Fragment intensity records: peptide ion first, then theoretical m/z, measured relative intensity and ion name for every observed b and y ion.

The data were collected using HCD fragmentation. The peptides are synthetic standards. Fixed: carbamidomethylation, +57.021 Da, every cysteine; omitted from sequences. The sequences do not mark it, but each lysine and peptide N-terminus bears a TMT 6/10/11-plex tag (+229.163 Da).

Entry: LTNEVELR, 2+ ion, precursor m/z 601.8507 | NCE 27
mz=175.119 int=27 y1
mz=288.203 int=100 y2
mz=343.254 int=13 b1
mz=444.302 int=4 b2
mz=516.314 int=17 y4
mz=558.345 int=4 b3
mz=687.387 int=22 b4
mz=759.400 int=3 y6
mz=786.456 int=10 b5
mz=860.447 int=11 y7
mz=915.498 int=53 b6
mz=1028.583 int=8 b7

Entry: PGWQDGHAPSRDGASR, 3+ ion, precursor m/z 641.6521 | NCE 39
mz=175.119 int=100 y1
mz=262.151 int=6 y2
mz=333.188 int=4 y3
mz=374.688 int=3 y7^2
mz=384.244 int=22 b2
mz=390.210 int=71 y4
mz=423.215 int=6 y8^2
mz=458.733 int=5 y9^2
mz=504.248 int=9 b7^2
mz=505.237 int=17 y5
mz=527.263 int=5 y10^2
mz=555.774 int=37 y11^2
mz=570.324 int=20 b3
mz=613.287 int=4 y12^2
mz=677.316 int=6 y13^2
mz=698.382 int=10 b4
mz=767.373 int=9 b12^2
mz=770.356 int=3 y14^2
mz=813.409 int=47 b5
mz=831.403 int=4 b14^2
mz=845.422 int=6 y8
mz=870.431 int=43 b6
mz=874.919 int=7 b15^2
mz=1007.490 int=4 b7
mz=1078.527 int=4 b8
mz=1110.540 int=4 y11

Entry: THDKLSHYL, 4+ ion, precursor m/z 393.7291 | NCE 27
mz=132.102 int=16 y1
mz=234.642 int=27 b2^2
mz=292.156 int=41 b3^2
mz=295.165 int=26 y2
mz=314.192 int=19 b4^3
mz=331.218 int=12 b1
mz=351.887 int=14 b5^3
mz=380.897 int=12 b6^3
mz=426.584 int=68 b7^3
mz=468.277 int=5 b2
mz=470.784 int=23 b4^2
mz=480.938 int=7 b8^3
mz=495.303 int=9 y6^2
mz=527.326 int=66 b5^2
mz=552.816 int=21 y7^2
mz=570.843 int=100 b6^2
mz=583.304 int=7 b3
mz=632.340 int=4 y5
mz=639.372 int=19 b7^2

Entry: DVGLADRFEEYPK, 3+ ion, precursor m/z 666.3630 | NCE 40
mz=237.168 int=7 y2^2
mz=345.197 int=53 b1
mz=376.276 int=40 y1
mz=444.266 int=15 b2
mz=473.328 int=100 y2
mz=478.772 int=15 b7^2
mz=501.287 int=34 b3
mz=552.306 int=1 b8^2
mz=599.327 int=24 y7^2
mz=614.371 int=36 b4
mz=616.827 int=11 b9^2
mz=636.392 int=18 y3
mz=681.349 int=22 b10^2
mz=685.408 int=21 b5
mz=692.359 int=2 y9^2
mz=748.901 int=11 y10^2
mz=762.880 int=5 b11^2
mz=765.434 int=10 y4
mz=777.412 int=8 y11^2
mz=800.435 int=32 b6
mz=811.407 int=2 b12^2
mz=826.946 int=23 y12^2
mz=894.477 int=8 y5
mz=1041.545 int=16 y6
mz=1361.690 int=5 b10
mz=1524.753 int=2 b11

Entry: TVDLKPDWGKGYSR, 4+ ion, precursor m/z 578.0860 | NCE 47
mz=175.119 int=15 y1
mz=262.151 int=7 y2
mz=331.218 int=38 b1
mz=420.250 int=2 y5^2
mz=430.286 int=17 b2
mz=448.761 int=4 y6^2
mz=508.331 int=30 b5^2
mz=541.801 int=57 y7^2
mz=545.313 int=100 b3
mz=551.316 int=2 y10^3
mz=589.010 int=3 y11^3
mz=614.371 int=29 b7^2
mz=647.841 int=16 y9^2
mz=658.397 int=16 b4
mz=660.375 int=2 y13^3
mz=712.408 int=3 b13^3
mz=735.922 int=2 b9^2
mz=839.494 int=2 y5
mz=896.515 int=5 y6
mz=1082.594 int=13 y7
mz=1197.621 int=2 y8
mz=1294.674 int=15 y9

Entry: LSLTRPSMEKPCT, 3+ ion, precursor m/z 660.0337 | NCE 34
mz=280.096 int=19 y2
mz=343.254 int=44 b1
mz=377.149 int=97 y3
mz=400.763 int=100 b5^2
mz=430.286 int=25 b2
mz=492.806 int=6 b7^2
mz=543.370 int=32 b3
mz=558.326 int=4 b8^2
mz=589.791 int=13 y8^2
mz=622.847 int=43 b9^2
mz=644.418 int=18 b4
mz=667.842 int=4 y9^2
mz=718.365 int=6 y10^2
mz=734.407 int=29 y4
mz=774.907 int=7 y11^2
mz=800.519 int=6 b5
mz=801.476 int=9 b10^2
mz=818.423 int=38 y12^2
mz=863.449 int=10 y5
mz=994.490 int=6 y6
mz=1081.522 int=6 y7
mz=1178.575 int=26 y8
mz=1244.687 int=7 b9